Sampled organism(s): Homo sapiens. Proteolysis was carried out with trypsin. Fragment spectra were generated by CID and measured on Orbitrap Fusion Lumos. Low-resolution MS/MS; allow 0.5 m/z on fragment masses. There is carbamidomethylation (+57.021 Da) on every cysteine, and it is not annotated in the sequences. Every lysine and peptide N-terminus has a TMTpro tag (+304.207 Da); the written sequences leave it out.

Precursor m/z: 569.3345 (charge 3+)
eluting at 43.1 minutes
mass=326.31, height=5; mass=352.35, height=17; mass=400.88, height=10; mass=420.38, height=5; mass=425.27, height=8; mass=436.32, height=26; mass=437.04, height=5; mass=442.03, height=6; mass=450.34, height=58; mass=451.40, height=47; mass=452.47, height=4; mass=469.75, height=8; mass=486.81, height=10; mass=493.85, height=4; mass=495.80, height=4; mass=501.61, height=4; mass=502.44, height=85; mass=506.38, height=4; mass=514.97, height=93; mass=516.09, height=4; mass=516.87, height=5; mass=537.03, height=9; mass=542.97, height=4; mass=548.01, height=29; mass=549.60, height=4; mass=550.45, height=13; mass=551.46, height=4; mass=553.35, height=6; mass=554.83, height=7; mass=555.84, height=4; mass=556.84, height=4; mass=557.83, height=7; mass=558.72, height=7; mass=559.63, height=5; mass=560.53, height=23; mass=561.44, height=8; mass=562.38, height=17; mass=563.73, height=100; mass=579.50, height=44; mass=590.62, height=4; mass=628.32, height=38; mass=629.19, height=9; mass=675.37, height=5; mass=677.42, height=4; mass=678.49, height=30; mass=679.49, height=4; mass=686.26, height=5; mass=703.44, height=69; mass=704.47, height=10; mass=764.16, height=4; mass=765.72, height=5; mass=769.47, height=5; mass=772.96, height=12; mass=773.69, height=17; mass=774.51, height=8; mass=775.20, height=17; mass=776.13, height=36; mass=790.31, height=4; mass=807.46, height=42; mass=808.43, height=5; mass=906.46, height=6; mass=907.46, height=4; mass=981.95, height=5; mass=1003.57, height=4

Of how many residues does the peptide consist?
It has 9 residues.

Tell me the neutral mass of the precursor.
1704.982 Da, i.e. (m/z − 1.00728) × 3.

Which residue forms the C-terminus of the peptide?
Lysine (K).

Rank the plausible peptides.
1. FNHPVEVQK - 99%

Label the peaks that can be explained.
563.73 (parent-H2O+++), 514.97 (b6++), 502.44 (y6++), 703.44 (b3), 450.34 (b5++), 451.40 (y1), 579.50 (y2), 807.46 (y4), 628.32 (b8++ or y8++), 678.49 (y3), 352.35 (b3++), 400.88 (b4++), 704.47 (b3 M+1), 808.43 (y4 M+1), 675.37 (a3), 679.49 (y3 M+1), 1003.57 (y6)